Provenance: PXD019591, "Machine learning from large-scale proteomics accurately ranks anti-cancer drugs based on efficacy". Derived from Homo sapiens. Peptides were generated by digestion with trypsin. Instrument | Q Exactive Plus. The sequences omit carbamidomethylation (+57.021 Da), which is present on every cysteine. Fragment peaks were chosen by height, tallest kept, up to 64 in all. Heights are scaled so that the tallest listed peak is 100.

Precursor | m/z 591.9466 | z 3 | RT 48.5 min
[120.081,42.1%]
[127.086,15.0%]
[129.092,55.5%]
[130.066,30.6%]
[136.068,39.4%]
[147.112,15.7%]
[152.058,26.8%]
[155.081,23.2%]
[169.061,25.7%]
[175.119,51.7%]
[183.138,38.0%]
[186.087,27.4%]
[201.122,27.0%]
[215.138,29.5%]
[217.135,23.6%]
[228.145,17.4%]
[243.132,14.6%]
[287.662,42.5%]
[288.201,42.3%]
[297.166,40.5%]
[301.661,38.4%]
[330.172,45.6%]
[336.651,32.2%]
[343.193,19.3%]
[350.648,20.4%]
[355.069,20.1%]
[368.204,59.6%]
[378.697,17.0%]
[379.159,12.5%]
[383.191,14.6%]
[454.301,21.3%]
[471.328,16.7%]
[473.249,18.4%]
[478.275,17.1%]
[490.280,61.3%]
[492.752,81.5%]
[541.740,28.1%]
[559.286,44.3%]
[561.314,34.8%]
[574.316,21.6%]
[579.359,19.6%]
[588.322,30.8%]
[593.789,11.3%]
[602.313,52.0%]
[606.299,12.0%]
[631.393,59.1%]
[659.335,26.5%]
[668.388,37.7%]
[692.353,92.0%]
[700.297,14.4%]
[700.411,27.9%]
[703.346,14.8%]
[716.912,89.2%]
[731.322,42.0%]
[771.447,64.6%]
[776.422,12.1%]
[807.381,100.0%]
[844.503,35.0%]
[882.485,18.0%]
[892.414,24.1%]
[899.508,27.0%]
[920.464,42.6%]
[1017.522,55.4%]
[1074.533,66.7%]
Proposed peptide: RAS[Phospho]APHGPLDMAPFAR [99%]
Theoretical neutral mass: 1772.8182 Da | Share of listed intensity explained: 51% | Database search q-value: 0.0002 | Organism: Homo sapiens
Assignments: imm(F) (120.08); internal GP-CO (127.09); internal GP (155.08); y1 (175.12); b2 (228.15); b3-H3PO4 (297.17); b6-H3PO4^2 (301.66); b7-H3PO4^2 (330.17); b6^2 (350.65); b4-H3PO4 (368.20); b8-H3PO4^2 (378.70); b7^2 (379.16); internal GPLD (383.19); y4-NH3 (473.25); y4 (490.28); b10-H3PO4^2 (492.75); b10^2 (541.74); prec-H3PO4^3 (559.29); y5 (561.31); b12-H3PO4^2 (593.79); b6-H3PO4 (602.31); y11^2 (606.30); b7-H3PO4 (659.34); y6 (692.35); b6 (700.30); y7 (807.38); y8 (920.46); y9 (1017.52); y10 (1074.53)